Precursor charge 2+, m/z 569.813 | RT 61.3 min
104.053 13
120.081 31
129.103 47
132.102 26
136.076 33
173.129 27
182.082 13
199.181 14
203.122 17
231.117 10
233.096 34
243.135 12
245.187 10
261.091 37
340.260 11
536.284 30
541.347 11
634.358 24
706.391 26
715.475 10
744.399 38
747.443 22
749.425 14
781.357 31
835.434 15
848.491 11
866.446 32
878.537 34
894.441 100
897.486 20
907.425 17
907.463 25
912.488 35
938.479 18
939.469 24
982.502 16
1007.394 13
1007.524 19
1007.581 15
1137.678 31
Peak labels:
y1 +L	132.102
y2 +I	245.187
y6	715.475
y7 +Y	878.537
y8 +E	1007.581
b2 +ME	261.091
b6	781.357
b7 +L	894.441
b8 +I	1007.524
y3-H2O	340.260
a2	233.096
a7	866.446
imm(M)	104.053
imm(Y)	136.076
Shortlist: {"MEYTKQLIL": "firm"}
Modifications: none; Calculated monoisotopic mass: 1137.6104 Da; Bond coverage: 6 of 8; Organism: Homo sapiens; Residues whose order the peaks leave open: T4-Q6

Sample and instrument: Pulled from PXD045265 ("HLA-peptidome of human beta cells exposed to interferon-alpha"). The sample is from Homo sapiens. Experimental condition: strain: ECN90 beta-cell line; material: pancreatic beta cells; treatment: interferon-alpha; fraction: odd HPLC fractions pool. No protease step here; the peptides were measured undigested. Instrument of acquisition: Q Exactive HF.